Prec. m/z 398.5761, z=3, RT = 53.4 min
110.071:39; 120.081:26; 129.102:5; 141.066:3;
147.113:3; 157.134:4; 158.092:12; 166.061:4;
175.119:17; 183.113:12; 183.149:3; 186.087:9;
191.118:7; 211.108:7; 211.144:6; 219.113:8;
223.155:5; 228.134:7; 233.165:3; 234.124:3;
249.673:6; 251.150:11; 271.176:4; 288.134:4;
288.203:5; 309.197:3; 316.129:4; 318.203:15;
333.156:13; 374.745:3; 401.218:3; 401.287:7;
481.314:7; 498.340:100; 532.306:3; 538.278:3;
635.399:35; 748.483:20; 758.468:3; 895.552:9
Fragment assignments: Imm-H (110.071), Imm-F (120.081), y1-NH3+ (158.092), y1+ (175.119), internal PL-CO (183.149), internal NA (186.087), internal AF-CO (191.118), b2-NH3+ (211.108), internal PL (211.144), internal AF (219.113), internal LH-CO (223.155), b2+ (228.134), y4++ (249.673), internal LH (251.150), a3+ (271.176), y2+ (288.203), y5++ (318.203), internal NAF (333.156), y6++ (374.745), y3+ (401.287), y4-NH3+ (481.314), y4+ (498.340), y9-NH3++ (532.306), y5+ (635.399), y6+ (748.483), y7+ (895.552)
Top hit: LNAFLHPLIR
Probability correct: 0.99
Chemical formula: C57H92N16O12; Theoretical neutral mass: 1192.7081 Da; Share of listed intensity explained: 87%; Bonds covered: 8 of 9

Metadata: Organisms in this study: Sulfurospirillum multivorans and Sulfurospirillum cavolei NBRC 109482. Experimental condition: material: cells; extract: crude extract, short SDS gel cleanup. The proteins underwent trypsin digestion. Data were collected with HCD fragmentation on Orbitrap Fusion.